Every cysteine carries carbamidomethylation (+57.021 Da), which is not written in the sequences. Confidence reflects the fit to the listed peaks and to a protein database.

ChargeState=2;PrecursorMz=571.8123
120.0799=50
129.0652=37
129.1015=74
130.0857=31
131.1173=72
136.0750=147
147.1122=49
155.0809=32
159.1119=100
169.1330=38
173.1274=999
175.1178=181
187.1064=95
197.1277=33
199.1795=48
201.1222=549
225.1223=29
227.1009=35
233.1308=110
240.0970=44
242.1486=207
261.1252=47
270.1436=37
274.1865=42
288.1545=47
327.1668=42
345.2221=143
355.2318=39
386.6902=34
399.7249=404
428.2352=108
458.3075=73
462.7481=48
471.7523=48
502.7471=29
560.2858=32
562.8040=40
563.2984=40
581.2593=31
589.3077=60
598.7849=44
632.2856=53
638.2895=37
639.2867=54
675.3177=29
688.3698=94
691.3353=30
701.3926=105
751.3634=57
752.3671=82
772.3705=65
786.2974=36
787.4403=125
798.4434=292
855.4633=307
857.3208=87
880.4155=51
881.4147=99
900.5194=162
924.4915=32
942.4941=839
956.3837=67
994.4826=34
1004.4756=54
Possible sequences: {"SLSGPENLAVR": 0.99}
Formula: C48H83N15O17
Share of listed intensity explained: 62%
Bonds covered: 8 of 10
Protein: Leucine-rich repeat-containing protein let-4 (sym-1, G5EFP4)
Position in protein: 391-401
Residues the ladder does not order: S1-L2, E6-N7
Identified fragments:
173.1274 a(2)
942.4941 y(9)
201.1222 b(2)
399.7249 y(7)²⁺
855.4633 y(8)
798.4434 y(7)
175.1178 y(1)
345.2221 y(3)
428.2352 y(8)²⁺
701.3926 y(6)
458.3075 y(4)
471.7523 y(9)²⁺
462.7481 y(9)-H2O²⁺
288.1545 b(3)
327.1668 b(4)-H2O
274.1865 y(2)
563.2984 precursor-NH3²⁺
562.8040 precursor-H2O²⁺
270.1436 b(3)-H2O
227.1009 internal-PE
155.0809 internal-GP
924.4915 y(9)-H2O

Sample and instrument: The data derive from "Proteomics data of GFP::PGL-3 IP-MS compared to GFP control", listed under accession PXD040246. Sample organism: Caenorhabditis elegans. The sample: material: embryos; treatment: heat stress (26 °C); extract: GFP-Trap immunoprecipitation. Enzymatic digestion was performed using trypsin. The measurements used Orbitrap Exploris 480 as the mass spectrometer and HCD for fragmentation.